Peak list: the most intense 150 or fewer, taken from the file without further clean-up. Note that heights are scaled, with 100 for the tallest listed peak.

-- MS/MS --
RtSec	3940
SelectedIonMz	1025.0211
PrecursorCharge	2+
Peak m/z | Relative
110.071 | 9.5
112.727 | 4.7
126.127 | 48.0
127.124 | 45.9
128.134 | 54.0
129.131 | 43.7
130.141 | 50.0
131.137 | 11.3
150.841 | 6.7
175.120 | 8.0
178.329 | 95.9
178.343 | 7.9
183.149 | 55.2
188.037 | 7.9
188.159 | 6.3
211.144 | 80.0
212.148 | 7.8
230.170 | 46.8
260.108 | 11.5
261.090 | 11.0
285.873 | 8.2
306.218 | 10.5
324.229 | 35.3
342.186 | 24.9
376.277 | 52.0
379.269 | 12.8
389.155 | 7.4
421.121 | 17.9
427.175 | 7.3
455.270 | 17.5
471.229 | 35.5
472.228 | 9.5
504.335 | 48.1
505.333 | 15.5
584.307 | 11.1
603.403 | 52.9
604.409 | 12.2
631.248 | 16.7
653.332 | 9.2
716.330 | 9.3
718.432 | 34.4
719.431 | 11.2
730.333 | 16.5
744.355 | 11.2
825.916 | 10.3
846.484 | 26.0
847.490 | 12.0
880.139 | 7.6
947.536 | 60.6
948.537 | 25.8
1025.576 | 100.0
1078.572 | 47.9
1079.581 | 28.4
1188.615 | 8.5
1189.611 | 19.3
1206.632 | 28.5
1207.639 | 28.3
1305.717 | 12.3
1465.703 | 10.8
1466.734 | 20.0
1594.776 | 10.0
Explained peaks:
126.127 tag reporter
127.124 tag reporter
128.134 tag reporter
129.131 tag reporter
130.141 tag reporter
131.137 tag reporter
183.149 a2
211.144 b2
212.148 b2 isotope
230.170 whole tag
260.108 internal-C[+57.0215]V
261.090 internal-ME
306.218 b3-H2O
324.229 b3
342.186 internal-PLM
376.277 y1
421.121 internal-MEC[+57.0215]
455.270 b4
471.229 internal-PLME
472.228 internal-PLME isotope
504.335 y2
505.333 y2 isotope
584.307 b5
603.403 y3
604.409 y3 isotope
718.432 y4
719.431 y4 isotope
744.355 b6
846.484 y5
847.490 y5 isotope
947.536 y6
948.537 y6 isotope
1078.572 y7
1079.581 y7 isotope
1188.615 y8-H2O
1189.611 y8-NH3
1206.632 y8
1207.639 y8 isotope
1305.717 y9
1594.776 y11
Best hit: LPLMEC[+57.0215]VQMTQDVQK[+229.1629]
Certainty: confident
Alternative assignments: -
Mods: carbamidomethylation on C6 and a TMT 6/10/11-plex tag on K15
Precursor mass error: -1.5 ppm
Explained intensity: 75%
Cleavages seen: 13 of 14
Protein's organism: Homo sapiens
Precursor neutral mass: 2048.028 Da
Residues whose order the peaks leave open: L1-P2

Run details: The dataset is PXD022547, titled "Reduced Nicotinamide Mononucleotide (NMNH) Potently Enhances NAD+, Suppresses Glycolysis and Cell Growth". Source organism: Homo sapiens. Recorded for this sample: material: cultured cells. The proteins underwent trypsin digestion. Note that the data were acquired on Orbitrap Fusion Lumos with HCD fragmentation.